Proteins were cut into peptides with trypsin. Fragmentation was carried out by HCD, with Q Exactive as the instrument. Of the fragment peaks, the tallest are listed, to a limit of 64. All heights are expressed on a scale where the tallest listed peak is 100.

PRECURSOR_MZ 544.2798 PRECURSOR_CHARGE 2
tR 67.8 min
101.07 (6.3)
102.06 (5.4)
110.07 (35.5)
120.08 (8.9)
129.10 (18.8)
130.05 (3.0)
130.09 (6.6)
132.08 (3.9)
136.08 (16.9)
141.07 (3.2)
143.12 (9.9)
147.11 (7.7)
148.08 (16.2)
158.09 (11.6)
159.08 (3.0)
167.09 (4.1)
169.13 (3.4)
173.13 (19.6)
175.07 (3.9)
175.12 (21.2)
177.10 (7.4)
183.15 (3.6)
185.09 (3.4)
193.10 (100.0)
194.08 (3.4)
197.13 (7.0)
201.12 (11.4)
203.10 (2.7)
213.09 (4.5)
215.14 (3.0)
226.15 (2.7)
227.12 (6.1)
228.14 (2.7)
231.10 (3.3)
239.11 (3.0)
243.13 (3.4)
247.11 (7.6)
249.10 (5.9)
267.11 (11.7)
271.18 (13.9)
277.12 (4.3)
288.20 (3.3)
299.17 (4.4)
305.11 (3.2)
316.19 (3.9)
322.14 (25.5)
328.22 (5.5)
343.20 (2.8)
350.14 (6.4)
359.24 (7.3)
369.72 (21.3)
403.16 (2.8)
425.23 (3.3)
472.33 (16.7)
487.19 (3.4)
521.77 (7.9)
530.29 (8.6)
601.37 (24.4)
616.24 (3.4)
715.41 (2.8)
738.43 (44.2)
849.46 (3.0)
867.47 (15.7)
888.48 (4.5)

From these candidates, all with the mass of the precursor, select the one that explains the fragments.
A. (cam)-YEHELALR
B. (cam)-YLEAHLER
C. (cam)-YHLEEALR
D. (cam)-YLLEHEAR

(A)

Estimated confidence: fairly confident, 90%
Marked peaks: 102.06 is immonium E, 110.07 is immonium H, 136.08 is immonium Y, 158.09 is y1-NH3, 175.12 is y1, 193.10 is a1, 215.14 is EL-CO internal, 239.11 is EH-CO internal, 243.13 is EL internal, 249.10 is EH-H2O internal, 267.11 is EH internal, 271.18 is y2-NH3, 288.20 is y2, 322.14 is a2, 350.14 is b2, 359.24 is y3, 369.72 is y6++, 425.23 is y7-H2O++, 472.33 is y4, 487.19 is b3, 601.37 is y5, 616.24 is b4, 738.43 is y6, 849.46 is y7-H2O, 867.47 is y7